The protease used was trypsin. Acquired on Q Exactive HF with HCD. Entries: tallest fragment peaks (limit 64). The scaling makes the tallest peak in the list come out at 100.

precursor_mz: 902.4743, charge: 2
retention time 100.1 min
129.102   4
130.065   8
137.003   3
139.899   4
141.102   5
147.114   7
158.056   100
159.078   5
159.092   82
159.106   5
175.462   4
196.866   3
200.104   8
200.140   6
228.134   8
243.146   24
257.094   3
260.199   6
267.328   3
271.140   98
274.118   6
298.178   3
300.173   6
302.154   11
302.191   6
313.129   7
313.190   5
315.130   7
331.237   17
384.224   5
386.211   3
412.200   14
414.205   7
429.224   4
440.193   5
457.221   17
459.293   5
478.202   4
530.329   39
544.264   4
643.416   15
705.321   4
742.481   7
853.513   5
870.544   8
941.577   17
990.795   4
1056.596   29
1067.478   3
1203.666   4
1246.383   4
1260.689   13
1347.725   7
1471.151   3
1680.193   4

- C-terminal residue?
  Lysine [K].

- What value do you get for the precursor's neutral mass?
  By the relation M = (m/z − 1.00728) × 2, M is 1802.934 Da.

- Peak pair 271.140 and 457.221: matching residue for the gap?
  A difference of 186.081 is observed; it matches tryptophan (W), residue mass 186.079.

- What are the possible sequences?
  1. (+43.01)-NLWSGFDAQVIAQALK (90%)

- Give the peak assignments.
  b(1) at 158.056; b(2) at 271.140; immonium W at 159.092; y(5) at 530.329; y(10) at 1056.596; a(2) at 243.146; b(3) at 457.221; y(3) at 331.237; y(9) at 941.577; y(6) at 643.416; y(12) at 1260.689; y(8) at 870.544; int. AQ at 200.104; int. QV at 228.134; int. DAQ at 315.130; y(7) at 742.481; y(13) at 1347.725; y(1) at 147.114; int. WS at 274.118; int. LW at 300.173; int. QV-CO at 200.140; y(2) at 260.199; y(8)-NH3 at 853.513; y(4) at 459.293; int. IAQA at 384.224; int. IAQ at 313.190; b(3)-NH3 at 440.193; a(3) at 429.224; y(1)-H2O at 129.102; y(11) at 1203.666

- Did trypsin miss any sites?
  Missed sites: 0.